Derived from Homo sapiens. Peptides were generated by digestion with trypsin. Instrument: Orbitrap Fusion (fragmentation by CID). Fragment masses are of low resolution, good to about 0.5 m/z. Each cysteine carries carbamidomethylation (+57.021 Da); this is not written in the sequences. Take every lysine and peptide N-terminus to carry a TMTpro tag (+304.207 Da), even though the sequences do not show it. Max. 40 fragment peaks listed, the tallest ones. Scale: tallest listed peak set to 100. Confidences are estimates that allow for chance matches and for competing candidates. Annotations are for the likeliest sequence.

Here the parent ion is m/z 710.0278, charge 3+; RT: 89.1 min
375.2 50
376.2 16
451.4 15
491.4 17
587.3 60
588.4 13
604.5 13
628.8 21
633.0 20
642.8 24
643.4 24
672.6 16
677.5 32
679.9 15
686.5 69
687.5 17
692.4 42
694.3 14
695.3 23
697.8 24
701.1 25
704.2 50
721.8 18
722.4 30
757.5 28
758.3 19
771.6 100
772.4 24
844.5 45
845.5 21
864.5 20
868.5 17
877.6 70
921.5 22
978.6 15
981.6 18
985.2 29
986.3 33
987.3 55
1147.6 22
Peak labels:
375.2 y3+
491.4 y9++
587.3 y5+
588.4 y5+ isotope
604.5 y11++
633.0 y12++
642.8 b9++
677.5 b10-H2O++
686.5 b10++ or y6+
704.2 parent-H2O+++
721.8 b11++
757.5 y7+
771.6 b12++
844.5 y8+
845.5 y8+ isotope
864.5 b5+
877.6 b14++
981.6 y9+
1147.6 b8+
Ranking: {"AQSLCGPEHSAVPDSLR": "99%"}
Molecular formula: C83[13C]7H147N25[15N]2O30S
Theoretical neutral mass: 2127.0703 Da
Backbone bonds with an ion: 8 of 16
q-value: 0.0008
From protein: Sterol regulatory element-binding protein 2 (SREBF2, Q12772)
Species: Homo sapiens
Neutral mass: 2127.062 Da